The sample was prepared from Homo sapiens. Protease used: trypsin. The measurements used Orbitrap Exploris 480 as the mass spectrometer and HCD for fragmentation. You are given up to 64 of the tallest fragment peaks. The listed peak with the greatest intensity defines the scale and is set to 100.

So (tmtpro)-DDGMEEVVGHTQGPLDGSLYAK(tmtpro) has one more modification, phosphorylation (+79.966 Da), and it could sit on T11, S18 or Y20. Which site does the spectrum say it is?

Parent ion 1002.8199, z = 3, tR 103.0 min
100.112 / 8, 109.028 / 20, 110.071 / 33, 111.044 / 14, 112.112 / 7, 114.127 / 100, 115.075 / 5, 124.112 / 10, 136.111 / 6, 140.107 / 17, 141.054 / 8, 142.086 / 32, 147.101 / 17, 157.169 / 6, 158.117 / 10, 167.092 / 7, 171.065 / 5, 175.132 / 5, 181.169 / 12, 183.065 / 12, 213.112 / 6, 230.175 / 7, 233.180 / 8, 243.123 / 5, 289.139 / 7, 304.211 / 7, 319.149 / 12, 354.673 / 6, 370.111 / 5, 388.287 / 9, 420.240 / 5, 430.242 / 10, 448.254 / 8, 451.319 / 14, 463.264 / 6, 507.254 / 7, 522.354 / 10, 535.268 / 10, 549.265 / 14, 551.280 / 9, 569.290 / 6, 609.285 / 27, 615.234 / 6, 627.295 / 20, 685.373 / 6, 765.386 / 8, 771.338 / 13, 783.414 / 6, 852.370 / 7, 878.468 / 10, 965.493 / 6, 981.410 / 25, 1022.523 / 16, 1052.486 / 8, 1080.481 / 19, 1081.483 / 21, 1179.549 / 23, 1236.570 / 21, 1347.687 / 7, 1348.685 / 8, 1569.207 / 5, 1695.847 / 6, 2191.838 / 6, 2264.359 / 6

The modification is located at Y20, i.e. (tmtpro)-DDGMEEVVGHTQGPLDGSLY(ph)AK(tmtpro). The site that agrees with y3+ at 765.386 and y4+ at 878.468 is Y20 and not S18. The signal assigned to y3+ at 765.386, y4+ at 878.468 and y6+ at 1022.523 is compatible with Y20 and not with T11.

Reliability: very high
Peaks accounted for:
110.071,imm. H
420.240,b1+
451.319,y1+
522.354,y2+
535.268,b2+
765.386,y3+
852.370,b5+
878.468,y4+
965.493,y5+
981.410,b6+
1022.523,y6+
1052.486,a7+
1080.481,b7+
1081.483,b7+ 13C
1179.549,b8+
1236.570,b9+
1347.687,y9+
1348.685,y9+ 13C